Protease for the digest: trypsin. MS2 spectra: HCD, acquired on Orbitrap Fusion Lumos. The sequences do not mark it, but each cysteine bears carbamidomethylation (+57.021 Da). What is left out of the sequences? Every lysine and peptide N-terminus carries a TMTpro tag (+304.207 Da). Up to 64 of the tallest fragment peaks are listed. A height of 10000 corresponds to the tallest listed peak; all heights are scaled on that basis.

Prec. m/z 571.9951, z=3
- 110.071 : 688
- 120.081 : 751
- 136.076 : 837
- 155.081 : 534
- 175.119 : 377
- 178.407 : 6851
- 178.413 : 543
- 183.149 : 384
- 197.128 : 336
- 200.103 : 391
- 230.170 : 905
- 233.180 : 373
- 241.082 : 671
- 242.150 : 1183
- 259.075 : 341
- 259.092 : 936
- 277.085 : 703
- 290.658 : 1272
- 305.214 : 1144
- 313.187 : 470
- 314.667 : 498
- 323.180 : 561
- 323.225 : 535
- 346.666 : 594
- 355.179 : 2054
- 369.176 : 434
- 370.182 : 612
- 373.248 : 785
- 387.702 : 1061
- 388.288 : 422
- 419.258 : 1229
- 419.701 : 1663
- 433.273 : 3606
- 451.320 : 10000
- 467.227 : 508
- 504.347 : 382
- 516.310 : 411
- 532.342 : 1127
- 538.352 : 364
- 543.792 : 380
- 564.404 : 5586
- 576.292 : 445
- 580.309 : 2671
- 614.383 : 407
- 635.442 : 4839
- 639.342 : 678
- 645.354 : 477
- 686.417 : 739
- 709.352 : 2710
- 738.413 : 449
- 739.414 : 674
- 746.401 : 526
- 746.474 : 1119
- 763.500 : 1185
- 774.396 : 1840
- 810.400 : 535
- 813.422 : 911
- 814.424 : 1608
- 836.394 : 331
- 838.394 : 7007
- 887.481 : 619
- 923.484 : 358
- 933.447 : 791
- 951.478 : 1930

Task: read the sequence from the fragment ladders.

The precursor has m/z 571.9951 and charge 3+, which gives a neutral mass of 1712.963 Da.

y series, read from the C-terminus, starting from water plus a proton (19.018):
y1 451.320: +432.302 = K(+304.21)
y2 564.404: +113.084 = L/I
y3 635.442: +71.038 = A
y4 763.500: +128.058 = Q
Step from the final y ion to the whole peptide (MH+): 950.47 = a stretch that the mass alone does not identify

Starting from a proton (1.007), the b series reads from the N-terminus:
b1 433.273: +432.266 = Q with the terminal +304.21
b2 580.309: +147.036 = M(+15.99)
b3 709.352: +129.043 = E
b4 838.394: +129.042 = E
b5 951.478: +113.084 = L/I

The spectrum is assigned to QM(+15.99)EELQALK, calculated mass 1712.963 Da. Caveat: nothing in these steps tells L from I.

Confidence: high, 99%
Interpreted peaks: [(200.103, "internal QA"), (241.082, "internal EE-H2O"), (242.150, "internal LQ"), (259.075, "internal M(+15.99)E-H2O"), (259.092, "internal EE"), (277.085, "internal M(+15.99)E"), (305.214, "intact tag"), (313.187, "internal LQA"), (433.273, "b(1)"), (451.320, "y(1)"), (516.310, "b(2)-CH4SO"), (564.404, "y(2)"), (580.309, "b(2)"), (635.442, "y(3)"), (645.354, "b(3)-CH4SO"), (709.352, "b(3)"), (746.474, "y(4)-NH3"), (763.500, "y(4)"), (774.396, "b(4)-CH4SO"), (810.400, "a(4)"), (838.394, "b(4)"), (887.481, "b(5)-CH4SO"), (923.484, "a(5)"), (951.478, "b(5)")]